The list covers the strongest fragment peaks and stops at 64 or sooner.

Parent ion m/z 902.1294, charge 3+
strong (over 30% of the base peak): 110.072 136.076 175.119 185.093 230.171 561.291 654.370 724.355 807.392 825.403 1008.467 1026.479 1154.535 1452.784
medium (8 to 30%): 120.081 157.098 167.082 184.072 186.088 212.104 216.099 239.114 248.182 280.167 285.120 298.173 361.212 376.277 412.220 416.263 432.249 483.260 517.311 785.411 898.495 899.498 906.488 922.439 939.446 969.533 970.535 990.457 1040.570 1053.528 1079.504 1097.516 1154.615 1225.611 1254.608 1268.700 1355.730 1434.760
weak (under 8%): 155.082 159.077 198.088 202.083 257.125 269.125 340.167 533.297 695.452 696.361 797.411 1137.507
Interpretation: [+229.1629]-MAEYTNSAGVPSLNAALMHTLQR
Confidence: 99%
PTMs: a TMT 6/10/11-plex tag on the N-terminus
Elemental formula: C113[13C]4H191N32[15N]O36S2
Theoretical neutral mass: 2703.3675 Da
Matched intensity: 75%
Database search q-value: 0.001
Organism: Homo sapiens
Precursor neutral mass: 2703.366 Da
Identified fragments:
1154.535 b9
561.291 b3
230.171 whole tag
1008.467 b7-H2O
724.355 b4
1026.479 b7
825.403 b5
807.392 b5-H2O
110.072 imm H
136.076 imm Y
654.370 y5
185.093 internal-PS
175.119 y1
939.446 b6
785.411 y6
1040.570 y9
167.082 internal-PS-H2O
432.249 b2
1097.516 b8
361.212 b1
517.311 y4
1154.615 y10
1079.504 b8-H2O
216.099 internal-TN
157.098 internal-GV
412.220 internal-PSLN
1434.760 y13-NH3
483.260 internal-PSLNA
184.072 internal-NS-H2O
969.533 y8
898.495 y7
416.263 y3
186.088 internal-NA
239.114 internal-HT
696.361 a4
257.125 internal-NAA
159.077 internal-SA
202.083 internal-NS
533.297 a3
1137.507 b9-NH3
198.088 internal-TN-H2O
797.411 a5

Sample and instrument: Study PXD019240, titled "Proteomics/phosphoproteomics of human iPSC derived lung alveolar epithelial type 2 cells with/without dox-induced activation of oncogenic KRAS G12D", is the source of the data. Sample organism: Homo sapiens. Experimental condition: strain: iPSC line with NKX2-1 GFP and SFTPC tdTomato reporters; material: iPSC-derived alveolar epithelial type 2 cells; genotype: doxycycline-inducible KRAS G12D in AAVS1; extract: whole proteome; tmt mix: doxycycline vs vehicle. The sample was digested using trypsin. The mass spectrometer was Q Exactive HF-X. These are deconvoluted peaks, so an ion of higher charge, the precursor included, can appear at its 1+ m/z.